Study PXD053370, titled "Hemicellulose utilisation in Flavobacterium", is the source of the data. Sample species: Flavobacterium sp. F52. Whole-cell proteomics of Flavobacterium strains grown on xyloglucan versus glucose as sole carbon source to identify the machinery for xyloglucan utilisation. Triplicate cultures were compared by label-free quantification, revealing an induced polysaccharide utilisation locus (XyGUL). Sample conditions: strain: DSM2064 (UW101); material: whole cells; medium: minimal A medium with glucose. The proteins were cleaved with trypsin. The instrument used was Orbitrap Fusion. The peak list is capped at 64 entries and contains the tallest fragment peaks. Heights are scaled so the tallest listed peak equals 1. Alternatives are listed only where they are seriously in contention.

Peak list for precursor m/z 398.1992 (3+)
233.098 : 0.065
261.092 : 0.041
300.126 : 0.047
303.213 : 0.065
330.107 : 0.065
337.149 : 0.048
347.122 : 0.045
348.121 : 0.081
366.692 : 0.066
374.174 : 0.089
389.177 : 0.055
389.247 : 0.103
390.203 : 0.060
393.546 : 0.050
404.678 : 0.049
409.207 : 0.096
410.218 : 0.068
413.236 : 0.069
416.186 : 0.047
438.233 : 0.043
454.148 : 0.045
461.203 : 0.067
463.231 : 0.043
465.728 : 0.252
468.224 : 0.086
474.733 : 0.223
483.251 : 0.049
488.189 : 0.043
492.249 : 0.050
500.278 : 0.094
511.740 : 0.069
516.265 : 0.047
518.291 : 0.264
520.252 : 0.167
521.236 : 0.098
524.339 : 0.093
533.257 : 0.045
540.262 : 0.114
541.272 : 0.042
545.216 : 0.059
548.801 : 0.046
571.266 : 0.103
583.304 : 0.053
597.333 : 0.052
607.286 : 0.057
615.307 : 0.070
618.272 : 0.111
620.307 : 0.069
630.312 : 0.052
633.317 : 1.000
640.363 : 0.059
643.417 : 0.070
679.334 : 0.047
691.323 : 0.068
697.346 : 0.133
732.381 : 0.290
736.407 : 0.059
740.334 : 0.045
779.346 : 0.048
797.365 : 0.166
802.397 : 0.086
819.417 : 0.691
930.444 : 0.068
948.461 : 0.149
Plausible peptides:
#1 LMESVDENKK: secure
Mods: none
Bonds covered: 7 of 9
Measured neutral mass: 1191.576 Da
Annotation: y3 (389.247) | y4 (518.291) | y5 (633.317) | y6 (732.381) | y6^2+ (366.692) | y7 (819.417) | y7^2+ (410.218) | y8 (948.461) | y8^2+ (474.733) | y9^2+ (540.262) | b3 (374.174) | b4 (461.203) | y4-H2O (500.278) | y5-H2O (615.307) | y7-NH3 (802.397) | y8-H2O (930.444) | y8-H2O^2+ (465.728) | int(MES-H2O) (330.107) | int(MES) (348.121)